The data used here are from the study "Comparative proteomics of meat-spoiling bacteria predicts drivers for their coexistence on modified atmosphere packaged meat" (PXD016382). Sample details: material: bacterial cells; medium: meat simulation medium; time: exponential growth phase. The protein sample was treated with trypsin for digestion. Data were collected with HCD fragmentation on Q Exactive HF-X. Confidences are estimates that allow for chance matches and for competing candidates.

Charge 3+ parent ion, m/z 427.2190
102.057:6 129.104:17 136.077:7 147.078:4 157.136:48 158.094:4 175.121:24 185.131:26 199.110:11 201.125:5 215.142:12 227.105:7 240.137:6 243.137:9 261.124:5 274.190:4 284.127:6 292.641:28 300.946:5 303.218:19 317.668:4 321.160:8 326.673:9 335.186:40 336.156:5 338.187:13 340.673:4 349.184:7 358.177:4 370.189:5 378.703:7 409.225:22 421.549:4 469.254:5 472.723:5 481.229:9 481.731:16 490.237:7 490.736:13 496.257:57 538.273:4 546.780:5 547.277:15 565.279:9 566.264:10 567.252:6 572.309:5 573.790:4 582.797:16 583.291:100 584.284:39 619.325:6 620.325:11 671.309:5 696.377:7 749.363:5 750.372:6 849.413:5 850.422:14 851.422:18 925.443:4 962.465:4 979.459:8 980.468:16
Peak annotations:
y5 583.291
y4 496.257
b5^2 292.641
y1 175.121
y3 409.225
y10-H2O^2 582.797
y2 338.187
a2 199.110
b5-H2O 566.264
y5-H2O 565.279
y2-NH3 321.160
Imm-Y 136.077
b6^2 349.184
b2 227.105
y6 696.377
b5-NH3^2 284.127
Imm-E 102.057
b5-NH3 567.252
int(LS) 201.125
y8 925.443
int(KND) 358.177
b6-NH3^2 340.673
y1-NH3 158.094
Sequences that fit: {"PEKNDLSSAYR": "very strong"}
Modified residues: none
Chemical formula: C54H86N16O20
Calculated mass: 1278.6204 Da
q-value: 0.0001
Neutral mass: 1278.635 Da
Residues the ladder does not order: P1-E2, N4-D5